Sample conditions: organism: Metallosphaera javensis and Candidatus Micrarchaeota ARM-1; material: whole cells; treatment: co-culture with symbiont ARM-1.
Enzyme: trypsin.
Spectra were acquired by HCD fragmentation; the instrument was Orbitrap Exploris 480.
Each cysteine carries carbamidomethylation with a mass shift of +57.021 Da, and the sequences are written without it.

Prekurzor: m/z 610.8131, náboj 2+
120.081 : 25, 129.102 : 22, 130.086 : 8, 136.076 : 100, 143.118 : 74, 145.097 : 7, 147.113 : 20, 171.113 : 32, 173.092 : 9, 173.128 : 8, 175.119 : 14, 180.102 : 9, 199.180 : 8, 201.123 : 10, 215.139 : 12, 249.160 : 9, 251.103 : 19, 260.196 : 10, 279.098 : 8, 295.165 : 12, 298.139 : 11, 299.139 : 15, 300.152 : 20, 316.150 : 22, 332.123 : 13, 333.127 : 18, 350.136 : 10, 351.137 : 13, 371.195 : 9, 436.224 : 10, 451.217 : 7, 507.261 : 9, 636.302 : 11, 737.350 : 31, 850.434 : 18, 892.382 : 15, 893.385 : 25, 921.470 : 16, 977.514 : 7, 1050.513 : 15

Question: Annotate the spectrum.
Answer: 129.102 is y1-18 | 130.086 is y1-17 | 143.118 is a2 | 147.113 is y1 | 171.113 is b2 | 201.123 is y2-17 | 300.152 is b3 | 371.195 is b4 | 436.224 is y4 | 507.261 is y5 | 636.302 is y6 | 737.350 is y7 | 850.434 is y8 | 921.470 is y9 | 1050.513 is y10

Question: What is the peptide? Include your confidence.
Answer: GIEALTEASMAK (confidence 99%)

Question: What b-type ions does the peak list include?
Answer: b2, b3 and b4.

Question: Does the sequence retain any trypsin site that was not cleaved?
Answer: No site was missed.